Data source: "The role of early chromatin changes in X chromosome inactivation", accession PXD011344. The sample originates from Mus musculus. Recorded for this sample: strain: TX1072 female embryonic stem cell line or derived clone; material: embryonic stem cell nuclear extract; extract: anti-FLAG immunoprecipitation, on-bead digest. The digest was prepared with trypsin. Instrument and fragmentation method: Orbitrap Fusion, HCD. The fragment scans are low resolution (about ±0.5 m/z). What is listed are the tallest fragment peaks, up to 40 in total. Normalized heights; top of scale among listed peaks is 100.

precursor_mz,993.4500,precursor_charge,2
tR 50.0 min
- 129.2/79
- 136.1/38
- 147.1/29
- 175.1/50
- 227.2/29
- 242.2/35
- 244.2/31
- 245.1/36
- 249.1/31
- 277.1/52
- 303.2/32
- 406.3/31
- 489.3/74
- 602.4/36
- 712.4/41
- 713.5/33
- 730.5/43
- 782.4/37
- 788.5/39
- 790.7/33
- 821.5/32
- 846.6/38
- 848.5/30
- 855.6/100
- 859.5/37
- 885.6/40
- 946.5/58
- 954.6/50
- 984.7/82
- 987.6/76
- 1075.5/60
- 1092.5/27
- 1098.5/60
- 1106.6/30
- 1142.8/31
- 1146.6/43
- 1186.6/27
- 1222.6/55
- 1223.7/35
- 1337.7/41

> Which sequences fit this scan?
FEEQDDFESEKLWQR
Match confidence: confident
Competing matches: none close

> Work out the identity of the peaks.
175.1 → y1
249.1 → a2
277.1 → b2
303.2 → y2
406.3 → b3
489.3 → y3
602.4 → y4
712.4 → y5-H2O
730.5 → y5
855.6 → y13^2
859.5 → y6
946.5 → y7
984.7 → precursor-H2O^2
1075.5 → y8
1222.6 → y9
1223.7 → y9 13C
1337.7 → y10

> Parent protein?
Oxysterol-binding protein-related protein 8 (Osbpl8, B9EJ86), residues 675 to 689.